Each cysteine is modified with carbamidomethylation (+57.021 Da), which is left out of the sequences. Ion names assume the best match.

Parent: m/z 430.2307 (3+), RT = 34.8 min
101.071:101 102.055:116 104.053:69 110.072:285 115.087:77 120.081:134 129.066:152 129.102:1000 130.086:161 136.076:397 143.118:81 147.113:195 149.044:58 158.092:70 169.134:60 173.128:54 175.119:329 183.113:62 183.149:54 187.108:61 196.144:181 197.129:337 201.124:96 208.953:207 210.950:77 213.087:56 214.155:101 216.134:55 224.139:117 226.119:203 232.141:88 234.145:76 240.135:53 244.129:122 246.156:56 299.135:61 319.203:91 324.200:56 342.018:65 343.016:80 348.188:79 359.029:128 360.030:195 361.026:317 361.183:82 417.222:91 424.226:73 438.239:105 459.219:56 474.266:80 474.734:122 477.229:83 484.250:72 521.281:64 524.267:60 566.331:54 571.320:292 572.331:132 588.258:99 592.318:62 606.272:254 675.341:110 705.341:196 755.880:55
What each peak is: y1 +K (147.113), y2 +S (234.145), y3 +N (348.188), y4 +E (477.229), y5 +E (606.272), y6 +V (705.341), y7++ +K (417.222), y8++ +D (474.734), y9++ +V (524.267), y1-H2O (129.102), y1-NH3 (130.086), y2-H2O (216.134), y4-H2O (459.219), y5-H2O (588.258), b2-H2O (224.139), b4-H2O (438.239), b5-H2O (566.331), a1 (101.071), a2 (214.155), p-H2O+++ (424.226), imm(E) (102.055)
Plausible peptides:
  QIVDKVEENSK, 0.99
Theoretical neutral mass: 1287.6670 Da
Precursor error: +2.5 ppm
Bond coverage: 9 of 10
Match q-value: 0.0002
Stretches of unproven order: Q1-I2

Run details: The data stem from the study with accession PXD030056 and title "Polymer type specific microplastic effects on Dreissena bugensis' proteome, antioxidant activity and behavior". The analysed material came from Dreissena rostriformis bugensis. Conditions of this sample: material: digestive gland. Digestion of the proteins employed trypsin. Note that the instrument was Q Exactive HF-X.